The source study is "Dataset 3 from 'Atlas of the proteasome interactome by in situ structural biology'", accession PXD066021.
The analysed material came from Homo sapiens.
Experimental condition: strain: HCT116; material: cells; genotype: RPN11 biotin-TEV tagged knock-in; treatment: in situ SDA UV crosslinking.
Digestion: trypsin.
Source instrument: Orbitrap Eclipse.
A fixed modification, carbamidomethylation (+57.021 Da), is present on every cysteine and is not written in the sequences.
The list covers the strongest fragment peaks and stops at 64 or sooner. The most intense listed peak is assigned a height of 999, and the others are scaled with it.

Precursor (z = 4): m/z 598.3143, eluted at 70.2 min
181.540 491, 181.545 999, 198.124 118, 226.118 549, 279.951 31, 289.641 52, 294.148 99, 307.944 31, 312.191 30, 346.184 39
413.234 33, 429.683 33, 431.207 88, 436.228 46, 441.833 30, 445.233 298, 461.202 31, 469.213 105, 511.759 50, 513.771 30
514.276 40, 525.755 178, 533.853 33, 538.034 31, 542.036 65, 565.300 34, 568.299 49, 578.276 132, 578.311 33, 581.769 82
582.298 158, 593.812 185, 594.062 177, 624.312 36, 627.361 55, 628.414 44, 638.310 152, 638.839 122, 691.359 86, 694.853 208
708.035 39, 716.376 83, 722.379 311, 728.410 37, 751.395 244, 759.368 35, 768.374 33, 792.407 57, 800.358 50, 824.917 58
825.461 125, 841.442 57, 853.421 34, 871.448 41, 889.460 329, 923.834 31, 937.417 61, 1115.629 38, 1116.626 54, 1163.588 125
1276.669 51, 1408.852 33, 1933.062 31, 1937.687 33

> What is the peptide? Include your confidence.
PQPQQDSLMHLLIPTLFHM[+15.9949]K - secure, 99%

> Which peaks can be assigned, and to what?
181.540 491 [none], 181.545 999 [none], 198.124 118 [a2], 226.118 549 [b2], 279.951 31 [none], 289.641 52 [y4²⁺], 294.148 99 [y2], 307.944 31 [none], 312.191 30 [internal-IPT], 346.184 39 [y5²⁺]
413.234 33 [y7-CH4SO²⁺], 429.683 33 [none], 431.207 88 [y3], 436.228 46 [y7-H2O²⁺], 441.833 30 [none], 445.233 298 [y7²⁺], 461.202 31 [none], 469.213 105 [none], 511.759 50 [none], 513.771 30 [none]
514.276 40 [y4-CH4SO], 525.755 178 [none], 533.853 33 [none], 538.034 31 [none], 542.036 65 [y18⁴⁺], 565.300 34 [none], 568.299 49 [none], 578.276 132 [y4], 578.311 33 [none], 581.769 82 [b10²⁺]
582.298 158 [none], 593.812 185 [precursor-H2O⁴⁺], 594.062 177 [precursor-NH3⁴⁺], 624.312 36 [none], 627.361 55 [y5-CH4SO], 628.414 44 [none], 638.310 152 [b11²⁺], 638.839 122 [none], 691.359 86 [y5], 694.853 208 [b12²⁺]
708.035 39 [none], 716.376 83 [none], 722.379 311 [y18³⁺], 728.410 37 [y6-CH4SO], 751.395 244 [b13²⁺], 759.368 35 [none], 768.374 33 [none], 792.407 57 [y6], 800.358 50 [none], 824.917 58 [none]
825.461 125 [y7-CH4SO], 841.442 57 [b15-H2O²⁺], 853.421 34 [none], 871.448 41 [y7-H2O], 889.460 329 [y7], 923.834 31 [none], 937.417 61 [none], 1115.629 38 [y9], 1116.626 54 [none], 1163.588 125 [none]
1276.669 51 [none], 1408.852 33 [none], 1933.062 31 [none], 1937.687 33 [none]